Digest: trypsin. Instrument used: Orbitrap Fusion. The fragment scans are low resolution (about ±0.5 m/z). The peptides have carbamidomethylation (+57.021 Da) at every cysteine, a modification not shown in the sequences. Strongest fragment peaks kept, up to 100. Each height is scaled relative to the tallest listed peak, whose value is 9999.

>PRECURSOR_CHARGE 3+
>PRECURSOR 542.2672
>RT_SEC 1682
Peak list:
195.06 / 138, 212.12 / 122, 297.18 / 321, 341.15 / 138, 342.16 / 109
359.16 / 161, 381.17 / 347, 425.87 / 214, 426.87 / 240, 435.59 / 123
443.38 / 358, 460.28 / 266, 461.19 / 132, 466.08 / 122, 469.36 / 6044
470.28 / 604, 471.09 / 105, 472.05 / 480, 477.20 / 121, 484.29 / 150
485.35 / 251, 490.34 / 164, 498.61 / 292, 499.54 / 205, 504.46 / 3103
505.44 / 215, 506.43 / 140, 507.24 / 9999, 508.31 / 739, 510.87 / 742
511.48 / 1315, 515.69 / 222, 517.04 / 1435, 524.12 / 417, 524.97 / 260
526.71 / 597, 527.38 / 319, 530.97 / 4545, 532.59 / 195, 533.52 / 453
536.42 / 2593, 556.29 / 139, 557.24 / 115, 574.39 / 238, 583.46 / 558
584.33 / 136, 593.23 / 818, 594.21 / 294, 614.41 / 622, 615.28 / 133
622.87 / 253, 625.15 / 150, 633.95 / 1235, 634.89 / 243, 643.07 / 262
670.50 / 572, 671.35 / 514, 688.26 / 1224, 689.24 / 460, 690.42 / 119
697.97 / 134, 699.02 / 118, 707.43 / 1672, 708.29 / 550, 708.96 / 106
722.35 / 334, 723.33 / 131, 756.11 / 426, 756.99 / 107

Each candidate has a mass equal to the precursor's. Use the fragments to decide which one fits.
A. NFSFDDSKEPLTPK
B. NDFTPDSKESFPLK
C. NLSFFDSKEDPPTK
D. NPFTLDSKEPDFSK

It's D: NPFTLDSKEPDFSK. Series b and y, matched ions: 3 for A, 7 for B, 6 for C and 17 for D.

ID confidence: 0.99
Peak annotations: {"381.17": "y3", "425.87": "y7++", "469.36": "y8++", "504.46": "y13+++", "517.04": "b9++", "526.71": "y9++", "536.42": "p-H2O+++", "583.46": "y10++", "593.23": "y5", "594.21": "y5 M+1", "622.87": "b11++", "633.95": "y11++", "688.26": "b6", "689.24": "b6 M+1", "707.43": "y12++", "722.35": "y6", "723.33": "y6 M+1", "756.11": "y13++"}